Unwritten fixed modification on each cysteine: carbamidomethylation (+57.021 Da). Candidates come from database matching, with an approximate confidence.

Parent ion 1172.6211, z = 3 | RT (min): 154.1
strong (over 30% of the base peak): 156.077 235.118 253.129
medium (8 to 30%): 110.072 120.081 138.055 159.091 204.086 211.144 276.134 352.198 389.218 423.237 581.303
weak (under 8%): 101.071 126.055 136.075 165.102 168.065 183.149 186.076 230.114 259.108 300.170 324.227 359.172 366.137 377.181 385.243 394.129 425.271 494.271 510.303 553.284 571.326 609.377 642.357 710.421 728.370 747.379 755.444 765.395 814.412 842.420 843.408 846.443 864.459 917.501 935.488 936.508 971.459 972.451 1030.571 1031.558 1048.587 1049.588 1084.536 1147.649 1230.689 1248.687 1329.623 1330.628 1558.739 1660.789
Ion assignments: {"Q immonium": 101.07, "H immonium": 110.07, "F immonium": 120.08, "y1+": 156.08, "W immonium": 159.09, "int(PI-CO)": 183.15, "int(PI)": 211.14, "int(QT)": 230.11, "y2-H2O+": 235.12, "y2+": 253.13, "b2-NH3+": 259.11, "b2+": 276.13, "int(LW)": 300.17, "int(PIL)": 324.23, "y3+": 352.20, "int(NML)": 359.17, "int(FQT)": 377.18, "int(TVAL)": 385.24, "b3+": 389.22, "y4+": 423.24, "y5+": 494.27, "int(PILW)": 510.30, "y6+": 581.30, "int(PILWV)": 609.38, "int(PILWVT)": 710.42, "y7+": 728.37, "b6-H2O+": 747.38, "b6+": 765.40, "y8+": 842.42, "b7-H2O+": 846.44, "b7+": 864.46, "b8+": 935.49, "y9+": 971.46, "b9-H2O+": 1030.57, "b9-NH3+": 1031.56, "b9+": 1048.59, "b9+ isotope": 1049.59, "y10+": 1084.54, "b10+": 1147.65, "b11-H2O+": 1230.69, "b11+": 1248.69, "y12+": 1329.62, "y12+ isotope": 1330.63, "y14+": 1558.74}
Peptide call: FQLFQTVALVTPILWVTTQNMLENFSAAVPH
Chance of being right: 0.99
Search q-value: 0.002 | Species: Mus musculus | Order not fixed by the main ion series: F1-Q2, F4-T6, P12-T17, T18-Q19, N20-M21

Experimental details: Species sampled: Mus musculus. Sample details: genotype: wild type; material: kidney; extract: integral membrane fraction (carbonate-extracted); time: adult. Digestion of the proteins employed trypsin.